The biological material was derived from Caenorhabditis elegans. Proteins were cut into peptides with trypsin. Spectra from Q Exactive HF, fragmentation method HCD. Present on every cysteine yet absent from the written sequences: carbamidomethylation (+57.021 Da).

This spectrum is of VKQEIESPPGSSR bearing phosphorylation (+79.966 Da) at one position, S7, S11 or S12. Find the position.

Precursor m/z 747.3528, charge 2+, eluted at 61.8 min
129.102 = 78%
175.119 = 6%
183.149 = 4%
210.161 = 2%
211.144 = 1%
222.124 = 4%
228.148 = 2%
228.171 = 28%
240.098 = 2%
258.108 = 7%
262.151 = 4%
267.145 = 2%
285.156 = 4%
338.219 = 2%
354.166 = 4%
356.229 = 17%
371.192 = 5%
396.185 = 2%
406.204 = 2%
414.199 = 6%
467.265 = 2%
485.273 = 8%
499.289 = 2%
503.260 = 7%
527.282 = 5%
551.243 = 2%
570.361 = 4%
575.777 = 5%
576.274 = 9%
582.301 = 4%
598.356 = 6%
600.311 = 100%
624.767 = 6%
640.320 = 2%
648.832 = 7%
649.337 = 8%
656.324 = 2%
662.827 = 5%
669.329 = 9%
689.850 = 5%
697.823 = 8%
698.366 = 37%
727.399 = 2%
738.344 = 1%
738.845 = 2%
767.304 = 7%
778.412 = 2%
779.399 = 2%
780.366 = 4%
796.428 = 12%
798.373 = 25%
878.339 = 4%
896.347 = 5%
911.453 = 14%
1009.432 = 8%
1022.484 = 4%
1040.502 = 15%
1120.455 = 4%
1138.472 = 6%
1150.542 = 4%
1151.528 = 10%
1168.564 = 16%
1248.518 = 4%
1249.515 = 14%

The modification is on S7: VKQEIES[Phospho]PPGSSR. Compatible with y4 at 406.204, y5 at 503.260 and y6 at 600.311: S7. Not compatible: S11. Take y2 at 262.151, y5 at 503.260 and y6 at 600.311: this evidence fits S7 and not S12.

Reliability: 0.99
Interpreted peaks: y1 = 175.12; b2-H2O = 210.16; b2-NH3 = 211.14; b2 = 228.17; int QE-H2O = 240.10; int QE = 258.11; y2 = 262.15; b3-H2O = 338.22; b3 = 356.23; int QEI = 371.19; y4 = 406.20; b4-H2O = 467.27; b4 = 485.27; int KQEI = 499.29; y5 = 503.26; a5 = 570.36; y6-H2O = 582.30; b5 = 598.36; y6 = 600.31; y11-H2O²⁺ = 624.77; y12-H3PO4²⁺ = 648.83; y12-H3PO4²⁺ M+1 = 649.34; y7-H3PO4 = 669.33; y12²⁺ = 697.82; p-H3PO4²⁺ = 698.37; b6 = 727.40; p-H2O²⁺ = 738.34; p-NH3²⁺ = 738.85; y7 = 767.30; b7-H3PO4 = 796.43; y8-H3PO4 = 798.37; y8-H2O = 878.34; y8 = 896.35; y9-H3PO4 = 911.45; y9 = 1009.43; y10-H3PO4 = 1040.50; y10-H2O = 1120.46; y10 = 1138.47; y11-H3PO4 = 1168.56; y11-H2O = 1248.52; y11-NH3 = 1249.52